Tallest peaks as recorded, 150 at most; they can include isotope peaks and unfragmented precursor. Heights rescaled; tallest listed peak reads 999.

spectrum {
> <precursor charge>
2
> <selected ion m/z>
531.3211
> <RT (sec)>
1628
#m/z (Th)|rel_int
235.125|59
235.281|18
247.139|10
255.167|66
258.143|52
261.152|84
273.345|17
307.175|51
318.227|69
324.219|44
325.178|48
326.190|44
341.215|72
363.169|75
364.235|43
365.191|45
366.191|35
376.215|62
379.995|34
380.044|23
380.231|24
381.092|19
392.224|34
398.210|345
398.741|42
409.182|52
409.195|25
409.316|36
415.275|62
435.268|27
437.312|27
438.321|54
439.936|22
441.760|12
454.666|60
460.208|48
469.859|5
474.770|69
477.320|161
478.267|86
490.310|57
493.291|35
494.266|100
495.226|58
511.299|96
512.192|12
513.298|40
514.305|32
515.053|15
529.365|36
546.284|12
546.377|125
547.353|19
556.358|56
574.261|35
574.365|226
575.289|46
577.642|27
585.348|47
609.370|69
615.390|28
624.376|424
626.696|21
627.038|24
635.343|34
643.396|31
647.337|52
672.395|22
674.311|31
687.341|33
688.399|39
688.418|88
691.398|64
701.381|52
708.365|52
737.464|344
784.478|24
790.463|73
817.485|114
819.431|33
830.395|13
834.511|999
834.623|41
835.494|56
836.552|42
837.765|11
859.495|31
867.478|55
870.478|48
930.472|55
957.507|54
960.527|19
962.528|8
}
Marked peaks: 261.15: y(2), 307.18: b(3)-H2O, 325.18: b(3), 365.19: int. LHN, 398.21: y(3), 494.27: y(4)-NH3, 511.30: y(4), 574.37: int. PLILH, 624.38: y(5), 737.46: y(6), 784.48: b(7)-NH3, 817.49: y(7)-NH3, 834.51: y(7)
Call: INPLILHNK [99%]
Modifications: none | Formula: C49H84N14O12 | Theoretical neutral mass: 1060.6393 Da | Share of listed intensity explained: 46% | Cleavages seen: 6 of 8 | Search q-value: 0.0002 | Measured neutral mass: 1060.628 Da | Order taken from the database: I1-N2, N8-K9

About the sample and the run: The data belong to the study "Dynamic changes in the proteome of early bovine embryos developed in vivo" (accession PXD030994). The sample was taken from Bos taurus. Embryo pools lysed, reduced, alkylated and Trypsin/LysC digested with PreOmics iST kit; one embryo-equivalent (~300 ng) on Aurora C18 nanoLC column, 120 min gradient, timsTOF Pro DDA-PASEF; spectral counting quantification. Digestion of the proteins employed trypsin. Instrument = timsTOF Pro.